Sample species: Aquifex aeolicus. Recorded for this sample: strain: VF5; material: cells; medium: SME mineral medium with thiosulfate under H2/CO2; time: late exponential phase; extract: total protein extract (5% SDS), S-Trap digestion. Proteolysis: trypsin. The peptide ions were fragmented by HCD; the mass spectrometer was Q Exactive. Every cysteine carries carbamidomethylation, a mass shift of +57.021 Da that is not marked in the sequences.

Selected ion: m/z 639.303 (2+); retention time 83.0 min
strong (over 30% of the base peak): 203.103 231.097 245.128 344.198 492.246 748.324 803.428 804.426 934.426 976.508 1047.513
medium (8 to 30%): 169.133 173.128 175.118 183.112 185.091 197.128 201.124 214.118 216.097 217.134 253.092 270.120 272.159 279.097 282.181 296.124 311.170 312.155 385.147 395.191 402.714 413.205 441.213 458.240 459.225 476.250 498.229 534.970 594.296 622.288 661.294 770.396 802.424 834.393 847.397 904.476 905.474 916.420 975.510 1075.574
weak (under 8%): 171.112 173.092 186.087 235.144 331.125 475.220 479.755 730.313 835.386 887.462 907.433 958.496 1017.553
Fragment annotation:
| m/z | ion |
|---|---|
| 175.118 | y1 +R |
| 834.393 | y7 |
| 216.097 | b2 +NT |
| 331.125 | b3 +D |
| 770.396 | y7-CH4SO |
ID: NTDLPQM(+15.99)MVGR (45%) or NTDLPQMM(+15.99)VGR (40%)
Positional isomers that this scan does not fully resolve.
Protein match: O-methyltransferase (omt, O67476)
Position in protein: 34-44
Organism: Aquifex aeolicus
Neutral mass: 1276.591 Da